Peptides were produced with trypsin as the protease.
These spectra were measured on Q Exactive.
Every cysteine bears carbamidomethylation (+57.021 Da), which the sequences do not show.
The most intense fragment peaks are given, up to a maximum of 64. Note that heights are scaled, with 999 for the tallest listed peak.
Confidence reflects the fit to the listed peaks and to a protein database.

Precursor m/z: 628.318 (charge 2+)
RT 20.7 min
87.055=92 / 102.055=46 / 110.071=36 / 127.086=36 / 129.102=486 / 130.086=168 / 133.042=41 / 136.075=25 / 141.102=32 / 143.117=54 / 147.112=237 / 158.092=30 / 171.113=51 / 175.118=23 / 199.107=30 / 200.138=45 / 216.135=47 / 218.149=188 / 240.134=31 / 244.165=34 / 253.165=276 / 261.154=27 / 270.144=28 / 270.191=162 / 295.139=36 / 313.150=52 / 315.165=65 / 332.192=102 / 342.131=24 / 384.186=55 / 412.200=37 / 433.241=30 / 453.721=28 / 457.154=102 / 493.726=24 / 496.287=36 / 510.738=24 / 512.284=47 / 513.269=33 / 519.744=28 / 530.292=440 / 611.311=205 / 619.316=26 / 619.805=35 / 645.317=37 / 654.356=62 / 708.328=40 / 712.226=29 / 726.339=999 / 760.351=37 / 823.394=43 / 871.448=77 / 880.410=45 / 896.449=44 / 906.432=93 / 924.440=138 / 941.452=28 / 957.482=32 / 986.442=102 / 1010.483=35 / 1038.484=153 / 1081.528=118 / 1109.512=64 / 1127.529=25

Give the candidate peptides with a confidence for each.
IRPEDDPTNAK
Certainty: almost certain

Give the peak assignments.
immonium N (87.055); immonium E (102.055); y1-H2O (129.102); y1-NH3 (130.086); y1 (147.112); internal PT-CO (171.113); internal PT (199.107); y2-H2O (200.138); y2 (218.149); b2-NH3 (253.165); b2 (270.191); internal PTN-H2O (295.139); internal PTN (313.150); y3-NH3 (315.165); y3 (332.192); internal PED (342.131); internal PTNA (384.186); b7^2 (412.200); y4 (433.241); b8-H2O^2 (453.721); internal PEDD (457.154); y9^2 (493.726); b4 (496.287); b9-H2O^2 (510.738); y5-H2O (512.284); y5-NH3 (513.269); b9^2 (519.744); y5 (530.292); b5 (611.311); parent-H2O^2 (619.316); parent-NH3^2 (619.805); y6 (645.317); b6-H2O (708.328); b6 (726.339); y7 (760.351); b7 (823.394); a8 (896.449); b8-H2O (906.432); b8 (924.440); y9 (986.442); a9 (1010.483); b9 (1038.484); a10 (1081.528); b10 (1109.512)

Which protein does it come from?
GRIN (MEDL_47377, A0A8S3TM85), residues 149 to 159.